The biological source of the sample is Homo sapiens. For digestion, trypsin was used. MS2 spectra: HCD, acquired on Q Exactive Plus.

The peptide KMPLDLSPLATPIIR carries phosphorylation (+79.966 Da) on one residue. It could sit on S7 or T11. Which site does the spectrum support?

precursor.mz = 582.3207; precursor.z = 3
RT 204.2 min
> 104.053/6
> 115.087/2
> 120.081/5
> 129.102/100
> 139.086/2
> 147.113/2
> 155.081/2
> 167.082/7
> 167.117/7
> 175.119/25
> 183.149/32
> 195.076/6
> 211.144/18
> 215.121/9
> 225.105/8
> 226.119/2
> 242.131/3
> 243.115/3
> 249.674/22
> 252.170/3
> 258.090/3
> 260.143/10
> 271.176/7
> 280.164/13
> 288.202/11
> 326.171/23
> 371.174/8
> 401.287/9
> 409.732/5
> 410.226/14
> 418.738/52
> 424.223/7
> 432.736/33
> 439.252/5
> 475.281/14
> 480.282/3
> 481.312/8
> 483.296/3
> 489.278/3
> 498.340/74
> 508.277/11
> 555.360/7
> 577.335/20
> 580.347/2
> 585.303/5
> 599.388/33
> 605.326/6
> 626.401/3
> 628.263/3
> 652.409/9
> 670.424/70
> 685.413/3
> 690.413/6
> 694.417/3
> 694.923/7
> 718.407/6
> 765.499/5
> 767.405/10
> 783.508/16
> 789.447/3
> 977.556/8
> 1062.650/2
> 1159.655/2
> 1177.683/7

It is S7, and not T11, that fits y5 at 599.388, y6 at 670.424 and y7 at 783.508. The modification is on S7: KMPLDLS(ph)PLATPIIR.

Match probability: 99%
Peak assignments: 175.119 -> y1, 288.202 -> y2, 401.287 -> y3, 498.340 -> y4, 249.674 -> y4 2+, 599.388 -> y5, 670.424 -> y6, 783.508 -> y7, 260.143 -> b2, 585.303 -> b5, 271.176 -> y2-NH3, 481.312 -> y4-NH3, 652.409 -> y6-H2O, 765.499 -> y7-H2O, 1177.683 -> y11-H3PO4, 694.417 -> y13-H3PO4 2+, 242.131 -> b2-H2O, 243.115 -> b2-NH3, 767.405 -> b7-H3PO4, 432.736 -> b8-H3PO4 2+, 977.556 -> b9-H3PO4, 489.278 -> b9-H3PO4 2+, 183.149 -> internal-PL-CO, 211.144 -> internal-PL, 326.171 -> internal-PLD, 439.252 -> internal-PLDL, 480.282 -> internal-PLATP, 104.053 -> imm(M)